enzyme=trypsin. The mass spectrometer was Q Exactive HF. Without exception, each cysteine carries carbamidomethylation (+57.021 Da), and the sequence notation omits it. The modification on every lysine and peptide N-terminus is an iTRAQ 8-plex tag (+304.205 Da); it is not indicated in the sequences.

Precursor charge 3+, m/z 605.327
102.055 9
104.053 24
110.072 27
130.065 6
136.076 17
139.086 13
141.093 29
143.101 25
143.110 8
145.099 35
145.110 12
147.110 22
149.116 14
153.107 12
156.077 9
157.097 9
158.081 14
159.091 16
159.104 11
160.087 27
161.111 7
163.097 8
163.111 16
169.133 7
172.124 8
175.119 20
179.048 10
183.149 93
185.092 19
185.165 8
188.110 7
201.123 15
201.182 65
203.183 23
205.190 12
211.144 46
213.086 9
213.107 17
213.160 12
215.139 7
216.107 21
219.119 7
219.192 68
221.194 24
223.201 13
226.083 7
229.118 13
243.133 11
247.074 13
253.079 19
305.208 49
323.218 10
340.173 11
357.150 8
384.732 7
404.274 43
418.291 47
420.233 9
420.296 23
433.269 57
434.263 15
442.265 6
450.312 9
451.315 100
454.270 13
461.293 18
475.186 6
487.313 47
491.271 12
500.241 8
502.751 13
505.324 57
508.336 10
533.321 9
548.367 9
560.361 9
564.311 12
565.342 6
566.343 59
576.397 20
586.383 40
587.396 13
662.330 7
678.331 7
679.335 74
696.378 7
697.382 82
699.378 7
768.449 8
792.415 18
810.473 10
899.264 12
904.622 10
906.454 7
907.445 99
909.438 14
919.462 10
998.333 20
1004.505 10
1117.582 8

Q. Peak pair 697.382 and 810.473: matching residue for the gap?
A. Observed 113.091, residue mass 113.084, matched to leucine or isoleucine (L/I).

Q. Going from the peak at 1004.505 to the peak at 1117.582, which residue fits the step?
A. The gap is 113.077, which matches leucine or isoleucine (L/I), residue mass 113.084.

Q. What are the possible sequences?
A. QMDIDPIMDK [99%]

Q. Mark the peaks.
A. 104.053 imm(M); 433.269 b1; 451.315 y1; 475.186 MDID internal; 564.311 b2; 566.343 y2; 679.335 b3; 697.382 y3; 792.415 b4; 810.473 y4; 907.445 b5; 1004.505 b6; 1117.582 b7

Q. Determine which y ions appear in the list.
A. y1, y2, y3 and y4.